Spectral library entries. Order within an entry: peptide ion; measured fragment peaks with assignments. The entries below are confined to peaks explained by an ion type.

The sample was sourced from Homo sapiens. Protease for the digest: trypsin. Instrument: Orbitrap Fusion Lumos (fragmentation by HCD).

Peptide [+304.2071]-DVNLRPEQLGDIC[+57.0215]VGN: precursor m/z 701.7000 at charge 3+
(173.056, 12) [y2-NH3] (190.082, 9) [y2] (232.112, 7) [internal C[+57.0215]V-CO] (260.107, 3) [internal C[+57.0215]V] (289.151, 3) [y3]
(305.215, 2) [intact tag] (317.128, 2) [internal C[+57.0215]VG] (355.161, 1) [internal PEQ] (420.242, 4) [b1] (449.182, 2) [y4]
(451.773, 4) [b5²⁺] (564.821, 5) [b7²⁺] (628.850, 15) [b8²⁺] (633.353, 1) [b3] (640.293, 1) [internal PEQLGD]
(685.392, 7) [b9²⁺] (713.903, 6) [b10²⁺] (762.905, 2) [b11-NH3²⁺] (771.416, 100) [b11²⁺] (827.958, 20) [b12²⁺]
(885.511, 2) [b5-NH3] (899.461, 1) [b13-NH3²⁺] (907.973, 24) [b13²⁺] (957.508, 2) [b14²⁺] (986.017, 3) [b15²⁺]
(1541.821, 2) [b11]
Estimated confidence: 99%